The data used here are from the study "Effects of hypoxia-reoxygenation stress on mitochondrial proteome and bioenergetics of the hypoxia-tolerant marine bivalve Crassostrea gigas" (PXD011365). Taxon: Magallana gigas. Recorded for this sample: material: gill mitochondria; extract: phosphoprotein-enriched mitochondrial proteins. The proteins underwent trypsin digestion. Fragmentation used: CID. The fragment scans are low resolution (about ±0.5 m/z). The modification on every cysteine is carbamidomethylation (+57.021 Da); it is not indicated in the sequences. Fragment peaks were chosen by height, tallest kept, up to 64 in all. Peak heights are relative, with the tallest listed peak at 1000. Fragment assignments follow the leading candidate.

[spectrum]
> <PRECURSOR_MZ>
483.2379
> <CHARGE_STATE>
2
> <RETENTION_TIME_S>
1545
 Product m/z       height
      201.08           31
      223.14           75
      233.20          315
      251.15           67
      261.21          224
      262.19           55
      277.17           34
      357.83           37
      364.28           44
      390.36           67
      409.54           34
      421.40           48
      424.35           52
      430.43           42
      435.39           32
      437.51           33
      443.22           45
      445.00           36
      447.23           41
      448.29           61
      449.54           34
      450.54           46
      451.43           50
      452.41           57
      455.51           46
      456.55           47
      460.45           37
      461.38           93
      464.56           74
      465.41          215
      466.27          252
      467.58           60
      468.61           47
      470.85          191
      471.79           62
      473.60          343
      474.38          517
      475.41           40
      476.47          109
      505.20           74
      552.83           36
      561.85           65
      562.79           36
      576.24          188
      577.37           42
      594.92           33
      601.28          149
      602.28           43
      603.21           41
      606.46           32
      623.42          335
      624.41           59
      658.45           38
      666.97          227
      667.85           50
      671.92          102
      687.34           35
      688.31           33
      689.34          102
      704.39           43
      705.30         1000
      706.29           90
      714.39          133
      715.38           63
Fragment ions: 262.19 y(2), 505.20 y(4), 576.24 y(5), 705.30 y(6), 261.21 b(2), 461.38 b(4), 704.39 b(6), 443.22 b(4)-H2O, 233.20 a(2), 474.38 p-H2O 2+, 577.37 y(5) isotope, 706.29 y(6) isotope
Likeliest peptide: FIEANESR
ID confidence: near certain
Molecular formula: C41H64N12O15
Monoisotopic mass: 964.4614 Da
Error: -0.2 ppm
Intensity explained: 40%
Precursor neutral mass: 964.461 Da